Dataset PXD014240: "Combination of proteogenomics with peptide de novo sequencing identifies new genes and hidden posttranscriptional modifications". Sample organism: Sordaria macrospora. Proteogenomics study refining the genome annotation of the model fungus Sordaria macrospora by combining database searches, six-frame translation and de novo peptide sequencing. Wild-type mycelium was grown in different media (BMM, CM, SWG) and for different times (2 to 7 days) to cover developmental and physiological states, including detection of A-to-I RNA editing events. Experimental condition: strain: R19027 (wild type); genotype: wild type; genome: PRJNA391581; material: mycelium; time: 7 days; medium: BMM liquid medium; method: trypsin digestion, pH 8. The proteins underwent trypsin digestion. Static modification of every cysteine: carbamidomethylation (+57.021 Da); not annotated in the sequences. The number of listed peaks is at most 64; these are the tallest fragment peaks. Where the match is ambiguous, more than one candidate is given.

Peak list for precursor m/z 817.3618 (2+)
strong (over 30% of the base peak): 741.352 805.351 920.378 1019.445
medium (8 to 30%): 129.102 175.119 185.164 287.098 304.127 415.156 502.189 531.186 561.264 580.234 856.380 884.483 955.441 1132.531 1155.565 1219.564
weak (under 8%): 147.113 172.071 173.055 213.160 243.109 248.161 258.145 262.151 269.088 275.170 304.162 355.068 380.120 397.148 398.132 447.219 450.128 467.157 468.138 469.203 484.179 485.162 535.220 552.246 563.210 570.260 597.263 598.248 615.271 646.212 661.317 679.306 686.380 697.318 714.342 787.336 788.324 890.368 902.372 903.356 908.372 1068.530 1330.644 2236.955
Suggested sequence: DGNQSLVDPM(ox)NGDQK
How sure: very strong, 99%
Modifications: oxidation on M10; Elemental formula: C64H104N20O28S; Error: +2.5 ppm; Explained intensity: 81%; Backbone bonds with an ion: 11 of 14; Source protein: 2-isopropylmalate synthase (SMACR_05453, A0A8S8ZLV2); Neutral mass: 1632.709 Da; Residues whose order the peaks leave open: D1-G2, P9-M10, G12-D13
Explained peaks: y1-H2O (129.102), y1 (147.113), internal GN (172.071), b2 (173.055), internal LV-CO (185.164), internal LV (213.160), internal NQ (243.109), y2-NH3 (258.145), b3-H2O (269.088), y2 (275.170), b3 (287.098), b4-H2O (397.148), b4-NH3 (398.132), b4 (415.156), y4 (447.219), b5-H2O (484.179), b5-NH3 (485.162), b5 (502.189), internal PM(ox)NGD (531.186), y5 (561.264), b6-H2O (597.263), b6-NH3 (598.248), b6 (615.271), b7-NH3 (697.318), b7 (714.342), y7-CH4SO (741.352), y7-H2O (787.336), y7-NH3 (788.324), y7 (805.351), y8-CH4SO (856.380), y8-H2O (902.372), y8-NH3 (903.356), y8 (920.378), y9-CH4SO (955.441), y9 (1019.445), y10-CH4SO (1068.530), y10 (1132.531), y11-CH4SO (1155.565), y11 (1219.564)